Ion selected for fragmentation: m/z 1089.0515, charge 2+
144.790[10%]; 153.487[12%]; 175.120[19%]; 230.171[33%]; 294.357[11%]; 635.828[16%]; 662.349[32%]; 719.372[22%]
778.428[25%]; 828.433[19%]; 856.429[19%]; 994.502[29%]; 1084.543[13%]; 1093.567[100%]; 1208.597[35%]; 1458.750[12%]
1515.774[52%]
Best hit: [TMTpro]-NQDGHIDVSEIQQSFR
Confidence in the match: high, 99%
Modified residues: a TMTpro tag on the N-terminus; Formula: C86[13C]7H146N26[15N]2O32; Precursor mass error: +2.3 ppm; Intensity explained: 86%; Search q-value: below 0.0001; From protein: Mitochondrial adenyl nucleotide antiporter SLC25A23 (Slc25a23, Q6GQS1); Location: 91-106; Organism: Mus musculus
Ions assigned: y1 = 175.120; y6 = 778.428; y8 = 994.502; y9 = 1093.567; y10 = 1208.597; y12 = 1458.750; y13 = 1515.774; b3 = 662.349; b4 = 719.372; b5 = 856.429; b7 = 1084.543; b9++ = 635.828; a5 = 828.433

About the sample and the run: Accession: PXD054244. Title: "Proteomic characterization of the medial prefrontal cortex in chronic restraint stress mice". The material is from Mus musculus. Recorded for this sample: material: medial prefrontal cortex. The peptides result from digestion with trypsin. What were the spectra measured on? Orbitrap Fusion Lumos.